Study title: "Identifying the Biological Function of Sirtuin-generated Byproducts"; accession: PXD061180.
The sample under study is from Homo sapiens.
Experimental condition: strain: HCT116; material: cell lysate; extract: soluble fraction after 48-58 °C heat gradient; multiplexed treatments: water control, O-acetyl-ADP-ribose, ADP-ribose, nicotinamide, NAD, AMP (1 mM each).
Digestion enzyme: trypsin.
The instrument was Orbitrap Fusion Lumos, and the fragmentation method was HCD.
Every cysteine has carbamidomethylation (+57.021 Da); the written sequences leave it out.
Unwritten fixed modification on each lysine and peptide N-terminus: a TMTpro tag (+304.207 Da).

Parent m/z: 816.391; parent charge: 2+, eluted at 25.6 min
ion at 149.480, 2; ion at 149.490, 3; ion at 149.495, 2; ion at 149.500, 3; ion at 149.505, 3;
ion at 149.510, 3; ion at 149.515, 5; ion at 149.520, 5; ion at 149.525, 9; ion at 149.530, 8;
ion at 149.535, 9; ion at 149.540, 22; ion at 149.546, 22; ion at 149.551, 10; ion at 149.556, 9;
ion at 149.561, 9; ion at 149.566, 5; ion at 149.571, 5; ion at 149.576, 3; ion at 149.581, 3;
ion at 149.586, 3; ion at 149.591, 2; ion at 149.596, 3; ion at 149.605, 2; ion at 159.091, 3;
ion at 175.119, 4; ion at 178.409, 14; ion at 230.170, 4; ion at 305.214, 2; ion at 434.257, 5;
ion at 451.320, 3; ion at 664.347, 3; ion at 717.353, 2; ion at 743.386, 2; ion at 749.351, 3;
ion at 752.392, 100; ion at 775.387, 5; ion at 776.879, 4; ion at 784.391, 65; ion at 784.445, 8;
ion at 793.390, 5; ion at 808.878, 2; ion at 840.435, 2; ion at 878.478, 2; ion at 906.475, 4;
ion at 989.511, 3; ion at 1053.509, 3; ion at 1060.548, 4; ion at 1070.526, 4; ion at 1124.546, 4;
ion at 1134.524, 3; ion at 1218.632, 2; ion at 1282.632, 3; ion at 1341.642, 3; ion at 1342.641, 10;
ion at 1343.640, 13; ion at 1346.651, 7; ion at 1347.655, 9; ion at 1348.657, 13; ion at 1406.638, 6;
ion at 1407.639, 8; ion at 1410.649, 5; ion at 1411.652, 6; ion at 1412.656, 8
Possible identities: {"ETEELM(+15.99)AWM(+15.99)R": "fairly high, 90%"}
Chemical formula: C63[13C]7H111N15[15N]2O23S2; Precursor neutral mass: 1630.767 Da
Annotated peaks:
imm. W	159.09
y1	175.12
whole tag	305.21
b1	434.26
b3	664.35
y6-CH4SO	775.39
parent-CH4SO^2	784.39
b4	793.39
a5	878.48
b5	906.48
b6-CH4SO	989.51
b6	1053.51
b7-CH4SO	1060.55
b7	1124.55
y9-CH4SO	1134.52